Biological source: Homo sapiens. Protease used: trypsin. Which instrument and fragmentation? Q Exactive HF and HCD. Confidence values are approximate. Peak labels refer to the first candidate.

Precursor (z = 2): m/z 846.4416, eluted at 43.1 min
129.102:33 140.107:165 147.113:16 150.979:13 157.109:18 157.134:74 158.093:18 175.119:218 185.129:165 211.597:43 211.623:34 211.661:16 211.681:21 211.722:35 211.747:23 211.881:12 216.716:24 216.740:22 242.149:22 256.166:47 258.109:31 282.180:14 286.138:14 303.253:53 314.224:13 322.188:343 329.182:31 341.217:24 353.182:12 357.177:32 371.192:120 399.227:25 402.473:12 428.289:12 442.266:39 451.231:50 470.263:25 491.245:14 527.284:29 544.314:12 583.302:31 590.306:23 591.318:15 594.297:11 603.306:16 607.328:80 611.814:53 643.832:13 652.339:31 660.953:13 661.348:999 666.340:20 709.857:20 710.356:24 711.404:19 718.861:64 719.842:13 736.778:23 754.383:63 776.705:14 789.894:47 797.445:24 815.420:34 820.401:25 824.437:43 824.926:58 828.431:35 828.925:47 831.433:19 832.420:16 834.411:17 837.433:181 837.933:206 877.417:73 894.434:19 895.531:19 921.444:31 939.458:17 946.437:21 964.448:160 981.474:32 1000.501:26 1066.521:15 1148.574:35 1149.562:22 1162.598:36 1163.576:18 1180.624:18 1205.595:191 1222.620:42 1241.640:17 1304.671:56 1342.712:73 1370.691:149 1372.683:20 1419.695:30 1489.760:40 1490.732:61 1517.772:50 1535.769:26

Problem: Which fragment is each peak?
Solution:
y1-H2O	157.109
a2	157.134
y1-NH3	158.093
y1	175.119
b2	185.129
int(GK[+56.0262])	242.149
b3	256.166
int(AAD)	258.109
int(ADV)	286.138
y2	322.188
int(GK[+56.0262]S)	329.182
int(VGK[+56.0262])	341.217
b4-H2O	353.182
int(AADV)	357.177
b4	371.192
a5	442.266
y3	451.231
b5	470.263
y8^2+	491.245
b6	527.284
y9^2+	583.302
y4-NH3	590.306
y10-NH3^2+	603.306
y4	607.328
y10^2+	611.814
y11-H2O^2+	652.339
y11^2+	661.348
y12-H2O^2+	709.857
y12-H2O^2+ isotope	710.356
b7	711.404
y12^2+	718.861
y13^2+	754.383
y14^2+	789.894
y6-NH3	820.401
p-NH3^2+	837.933
y7-NH3	877.417
y8-NH3	964.448
y8	981.474
y9-NH3	1148.574
y10-NH3	1205.595
y10	1222.620
b12	1241.640
y11-NH3	1304.671
b13	1370.691
y12-NH3	1419.695
a14	1489.760
y13-NH3	1490.732
b14	1517.772

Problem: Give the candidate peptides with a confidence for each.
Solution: LAADVGK[+56.0262]SGTEREFR
Confidence in the match: highly likely

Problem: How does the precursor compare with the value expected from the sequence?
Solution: Using the theoretical m/z of 846.4392, one obtains an error of +2.8 ppm.

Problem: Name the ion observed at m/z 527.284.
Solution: m/z 527.284 is b6: the first 6 residues (LAADVG), charge 1+.